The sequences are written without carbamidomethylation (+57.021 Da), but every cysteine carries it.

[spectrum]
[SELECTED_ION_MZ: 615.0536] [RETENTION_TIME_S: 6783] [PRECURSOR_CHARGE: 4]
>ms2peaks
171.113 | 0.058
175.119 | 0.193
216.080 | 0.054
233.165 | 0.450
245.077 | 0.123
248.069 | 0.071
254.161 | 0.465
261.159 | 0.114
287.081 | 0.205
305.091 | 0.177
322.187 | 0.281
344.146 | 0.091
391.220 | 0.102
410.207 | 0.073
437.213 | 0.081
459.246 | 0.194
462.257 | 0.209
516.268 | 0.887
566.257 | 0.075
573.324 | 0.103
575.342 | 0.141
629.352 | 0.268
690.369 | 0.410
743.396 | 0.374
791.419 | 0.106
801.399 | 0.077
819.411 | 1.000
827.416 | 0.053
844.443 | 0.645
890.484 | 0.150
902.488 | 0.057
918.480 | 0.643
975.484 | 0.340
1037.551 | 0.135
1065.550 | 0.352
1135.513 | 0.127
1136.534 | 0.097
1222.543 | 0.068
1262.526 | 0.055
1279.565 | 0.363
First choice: RPHAIDEVFIGSCMTNIGHFR - 0.99
Mods: only the fixed ones
Calculated monoisotopic mass: 2456.1842 Da
Precursor error: +0.5 ppm
Cleavages seen: 19 of 20
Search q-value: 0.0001
Taxon: Helicobacter pylori
Stretches of unproven order: R1-P2
Peaks accounted for: 819.411 b7; 516.268 y4; 844.443 y7; 918.480 b8; 254.161 b2; 233.165 int(FI-CO); 690.369 b6; 743.396 y6; 1279.565 y11; 1065.550 b9; 975.484 y8; 322.187 y2; 629.352 y5; 462.257 b4; 287.081 int(GSC-H2O); 459.246 y3; 175.119 y1; 305.091 int(GSC); 890.484 a8; 575.342 b5; 1037.551 a9; 1135.513 y9; 245.077 int(DE); 261.159 int(FI); 791.419 a7; 391.220 b3; 344.146 int(DEV); 437.213 int(HAID); 801.399 b7-H2O; 410.207 b7++; 248.069 int(SC); 1222.543 y10; 171.113 int(IG); 827.416 y7-NH3

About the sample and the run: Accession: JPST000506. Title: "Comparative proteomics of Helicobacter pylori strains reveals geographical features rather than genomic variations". The sample: organism: Helicobacter pylori. Digestion: trypsin.